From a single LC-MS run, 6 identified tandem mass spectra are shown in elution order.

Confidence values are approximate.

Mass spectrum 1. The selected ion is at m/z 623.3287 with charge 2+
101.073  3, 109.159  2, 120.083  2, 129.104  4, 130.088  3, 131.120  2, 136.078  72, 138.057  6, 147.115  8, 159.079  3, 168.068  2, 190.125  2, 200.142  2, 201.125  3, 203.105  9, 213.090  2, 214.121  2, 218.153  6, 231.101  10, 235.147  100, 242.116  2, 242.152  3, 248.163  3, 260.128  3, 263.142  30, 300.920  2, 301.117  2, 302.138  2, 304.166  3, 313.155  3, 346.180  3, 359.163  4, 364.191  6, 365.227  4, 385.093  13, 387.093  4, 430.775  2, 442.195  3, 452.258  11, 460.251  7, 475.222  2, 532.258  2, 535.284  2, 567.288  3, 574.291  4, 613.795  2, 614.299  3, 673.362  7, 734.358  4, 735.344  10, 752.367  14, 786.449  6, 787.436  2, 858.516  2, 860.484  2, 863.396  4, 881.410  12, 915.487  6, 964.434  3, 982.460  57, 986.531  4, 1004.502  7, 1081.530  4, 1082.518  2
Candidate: TGTAEIVNPDTK, 0.90
Elemental formula: C52H88N14O21
Monoisotopic mass: 1244.6248 Da
Precursor mass error: +14.4 ppm
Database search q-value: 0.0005
Matched peaks: 147.115 [y1+], 673.362 [y6+], 460.251 [y4+], 915.487 [y8+], 786.449 [y7+], 129.104 [y1-H2O+], 574.291 [y5+], 986.531 [y9+], 1081.530 [b11-H2O+], 260.128 [b3+], 248.163 [y2+], 130.088 [y1-NH3+], 313.155 [b4-H2O+], 159.079 [b2+], 442.195 [b5-H2O+], 242.116 [b3-H2O+], 1082.518 [b11-NH3+], 535.284 [y10-H2O++]

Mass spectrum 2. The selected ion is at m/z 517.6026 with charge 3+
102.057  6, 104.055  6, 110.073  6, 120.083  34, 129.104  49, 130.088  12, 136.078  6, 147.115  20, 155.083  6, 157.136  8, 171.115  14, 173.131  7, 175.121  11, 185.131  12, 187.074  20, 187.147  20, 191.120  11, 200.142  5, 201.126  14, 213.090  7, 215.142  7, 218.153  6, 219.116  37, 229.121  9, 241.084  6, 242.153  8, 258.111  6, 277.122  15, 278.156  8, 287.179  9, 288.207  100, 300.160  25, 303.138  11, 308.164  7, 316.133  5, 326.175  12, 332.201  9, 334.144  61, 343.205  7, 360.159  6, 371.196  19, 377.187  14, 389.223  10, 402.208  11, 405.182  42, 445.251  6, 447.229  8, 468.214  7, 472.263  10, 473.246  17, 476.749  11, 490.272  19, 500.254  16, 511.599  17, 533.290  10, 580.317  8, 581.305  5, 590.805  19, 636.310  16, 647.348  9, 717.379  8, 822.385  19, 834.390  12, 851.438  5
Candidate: QEIDLTSKGETAMK, 0.99
Elemental formula: C64H111N17O25S
Monoisotopic mass: 1549.7658 Da
Precursor mass error: +13.0 ppm
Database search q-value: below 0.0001
Matched peaks: 129.104 [y1-H2O+], 147.115 [y1+], 590.805 [y11++], 371.196 [b3+], 511.599 [precursor-H2O+++], 636.310 [y6+], 130.088 [y1-NH3+], 476.749 [y9++], 533.290 [y10++], 647.348 [y12++], 278.156 [y2+], 468.214 [b4-H2O+], 343.205 [a3+], 258.111 [b2+], 102.057 [immonium E], 104.055 [immonium M], 241.084 [b2-NH3+], 581.305 [b5-H2O+], 851.438 [y8+]

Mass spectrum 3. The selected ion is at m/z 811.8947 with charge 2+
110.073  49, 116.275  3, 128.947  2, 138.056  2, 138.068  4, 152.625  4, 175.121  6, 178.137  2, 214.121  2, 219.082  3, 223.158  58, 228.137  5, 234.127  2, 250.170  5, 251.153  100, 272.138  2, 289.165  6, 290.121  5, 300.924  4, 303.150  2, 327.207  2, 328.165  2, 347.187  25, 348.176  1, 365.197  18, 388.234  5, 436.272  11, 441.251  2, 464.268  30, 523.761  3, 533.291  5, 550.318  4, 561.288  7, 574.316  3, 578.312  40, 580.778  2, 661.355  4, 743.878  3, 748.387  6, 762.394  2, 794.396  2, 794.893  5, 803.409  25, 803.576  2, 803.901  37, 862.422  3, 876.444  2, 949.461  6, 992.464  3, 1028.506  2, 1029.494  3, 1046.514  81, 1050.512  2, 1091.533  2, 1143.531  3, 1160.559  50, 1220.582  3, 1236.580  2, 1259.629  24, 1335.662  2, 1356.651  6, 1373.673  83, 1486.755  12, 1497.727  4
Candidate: AM[+15.9949]AIEVSDEQGESLK, 0.90
Elemental formula: C66H111N17O28S
Monoisotopic mass: 1621.7505 Da
Precursor mass error: +15.0 ppm
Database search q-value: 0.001
Matched peaks: 533.291 [y5+], 290.121 [b3+], 661.355 [y6+], 219.082 [b2+], 1220.582 [y11+], 992.464 [y9+], 1091.533 [y10+]
Likely interfering peptide: HLNVNPSNSSWVNR (2+, m/z 812.41): 175.121 [y1+], 251.153 [b2+], 289.165 [y2+], 365.197 [b3+], 388.234 [y3+], 464.268 [b4+], 574.316 [y4+], 578.312 [b5+], 748.387 [y6+], 762.394 [b7+], 862.422 [y7+], 876.444 [b8+], 949.461 [y8+], 1046.514 [y9+], 1050.512 [b10+], 1160.559 [y10+], 1259.629 [y11+], 1335.662 [b12+], 1373.673 [y12+], 1486.755 [y13+]

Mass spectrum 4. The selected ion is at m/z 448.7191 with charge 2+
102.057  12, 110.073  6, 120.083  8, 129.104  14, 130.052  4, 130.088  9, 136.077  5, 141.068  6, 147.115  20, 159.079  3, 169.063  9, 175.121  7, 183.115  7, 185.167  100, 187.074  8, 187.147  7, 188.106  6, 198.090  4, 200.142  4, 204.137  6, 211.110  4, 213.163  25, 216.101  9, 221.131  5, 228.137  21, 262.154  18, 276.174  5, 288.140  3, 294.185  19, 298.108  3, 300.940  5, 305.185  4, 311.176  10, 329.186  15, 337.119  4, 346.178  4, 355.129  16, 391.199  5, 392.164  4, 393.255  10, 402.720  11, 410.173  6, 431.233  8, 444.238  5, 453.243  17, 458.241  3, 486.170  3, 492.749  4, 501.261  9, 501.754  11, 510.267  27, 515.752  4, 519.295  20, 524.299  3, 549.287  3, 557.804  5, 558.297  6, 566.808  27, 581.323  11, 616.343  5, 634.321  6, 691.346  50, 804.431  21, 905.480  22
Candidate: EGEGMVFK, 0.99
Elemental formula: C39H61N9O13S
Monoisotopic mass: 895.4110 Da
Precursor mass error: +14.1 ppm
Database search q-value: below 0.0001
Matched peaks: 147.115 [y1+], 294.185 [y2+], 355.129 [b4-H2O+], 129.104 [y1-H2O+], 102.057 [a1+], 581.323 [y5+], 393.255 [y3+], 130.088 [y1-NH3+], 169.063 [b2-H2O+], 187.074 [b2+], 120.083 [immonium F], 276.174 [y2-H2O+], 486.170 [b5-H2O+], 159.079 [a2+], 524.299 [y4+], 298.108 [b3-H2O+]
Likely interfering peptide: LVINTLGDKESR (3+, m/z 448.92): 175.121 [y1+], 213.163 [b2+], 262.154 [y2+], 391.199 [y3+], 519.295 [y4+], 634.321 [y5+], 691.346 [y6+], 804.431 [y7+], 905.480 [y8+]

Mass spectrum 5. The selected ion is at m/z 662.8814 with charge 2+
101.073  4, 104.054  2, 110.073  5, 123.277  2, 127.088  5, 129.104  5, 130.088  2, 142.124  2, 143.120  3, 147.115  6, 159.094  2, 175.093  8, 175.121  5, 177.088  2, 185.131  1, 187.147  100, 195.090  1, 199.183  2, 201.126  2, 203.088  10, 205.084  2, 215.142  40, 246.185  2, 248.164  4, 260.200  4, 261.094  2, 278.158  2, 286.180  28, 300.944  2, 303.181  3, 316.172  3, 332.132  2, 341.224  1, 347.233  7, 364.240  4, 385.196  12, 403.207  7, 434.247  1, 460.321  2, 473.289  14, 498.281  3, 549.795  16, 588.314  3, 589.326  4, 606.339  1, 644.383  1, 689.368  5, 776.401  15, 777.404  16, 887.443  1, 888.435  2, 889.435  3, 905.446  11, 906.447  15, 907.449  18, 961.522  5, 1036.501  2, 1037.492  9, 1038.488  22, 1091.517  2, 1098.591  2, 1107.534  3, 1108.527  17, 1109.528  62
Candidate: LLHGQVATAWTK, 0.90
Elemental formula: C61H97N17O16
Monoisotopic mass: 1323.7299 Da
Precursor mass error: +13.8 ppm
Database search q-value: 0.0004
Matched peaks: 549.795 [y10++], 147.115 [y1+], 110.073 [immonium H], 129.104 [y1-H2O+], 961.522 [y9+], 101.073 [immonium Q], 364.240 [b3+], 248.164 [y2+], 199.183 [a2+], 130.088 [y1-NH3+], 159.094 [immonium W], 1098.591 [y10+], 434.247 [y3+], 606.339 [y11++]
Likely interfering peptide: TIAMESTDGLQR (2+, m/z 661.33): 175.121 [y1+], 215.142 [b2+], 286.180 [b3+], 303.181 [y2+], 473.289 [y4+], 588.314 [y5+], 689.368 [y6+], 776.401 [y7+], 905.446 [y8+]

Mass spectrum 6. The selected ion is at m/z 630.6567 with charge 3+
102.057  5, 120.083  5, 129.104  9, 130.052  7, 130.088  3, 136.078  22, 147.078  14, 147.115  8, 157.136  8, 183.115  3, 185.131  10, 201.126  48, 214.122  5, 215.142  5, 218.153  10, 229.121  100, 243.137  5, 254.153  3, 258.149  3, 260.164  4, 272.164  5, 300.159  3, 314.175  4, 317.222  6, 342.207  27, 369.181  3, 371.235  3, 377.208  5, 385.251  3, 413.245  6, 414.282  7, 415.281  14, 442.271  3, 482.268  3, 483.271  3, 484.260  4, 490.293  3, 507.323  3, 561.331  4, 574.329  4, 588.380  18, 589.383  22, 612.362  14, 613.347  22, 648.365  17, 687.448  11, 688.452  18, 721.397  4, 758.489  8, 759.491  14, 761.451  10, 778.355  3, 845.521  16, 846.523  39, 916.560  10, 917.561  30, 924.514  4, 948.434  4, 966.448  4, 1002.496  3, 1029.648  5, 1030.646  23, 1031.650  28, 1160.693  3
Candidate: KYNAWDSTYLSALTEK, 0.90
Elemental formula: C86H128N20O28
Monoisotopic mass: 1888.9207 Da
Precursor mass error: +14.6 ppm
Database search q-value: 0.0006
Matched peaks: 136.078 [immonium Y], 648.365 [y6+], 761.451 [y7+], 129.104 [y1-H2O+], 147.115 [y1+], 377.208 [y3+], 272.164 [y5-H2O++], 102.057 [immonium E], 924.514 [y8+], 966.448 [b8+], 948.434 [b8-H2O+], 561.331 [y5+], 130.088 [y1-NH3+], 490.293 [y4+], 778.355 [b6+], 258.149 [y2-H2O+]
Likely interfering peptide: VELASAVGTLVAK (2+, m/z 629.38): 218.153 [y2+], 229.121 [b2+], 317.222 [y3+], 342.207 [b3+], 413.245 [b4+], 588.380 [y6+], 687.448 [y7+], 758.489 [y8+], 845.521 [y9+], 916.560 [y10+], 1029.648 [y11+]

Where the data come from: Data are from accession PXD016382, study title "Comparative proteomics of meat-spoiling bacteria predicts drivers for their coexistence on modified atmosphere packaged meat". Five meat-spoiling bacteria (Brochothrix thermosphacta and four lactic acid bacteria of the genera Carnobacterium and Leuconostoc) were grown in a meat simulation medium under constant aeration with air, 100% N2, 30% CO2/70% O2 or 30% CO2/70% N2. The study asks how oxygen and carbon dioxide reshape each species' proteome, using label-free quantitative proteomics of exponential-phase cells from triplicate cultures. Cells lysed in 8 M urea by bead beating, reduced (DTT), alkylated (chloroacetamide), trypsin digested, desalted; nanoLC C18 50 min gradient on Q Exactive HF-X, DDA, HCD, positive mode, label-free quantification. The sample: material: bacterial cells; medium: meat simulation medium; time: exponential growth phase. Protein cleavage by trypsin. Data were collected with HCD fragmentation on Q Exactive HF-X.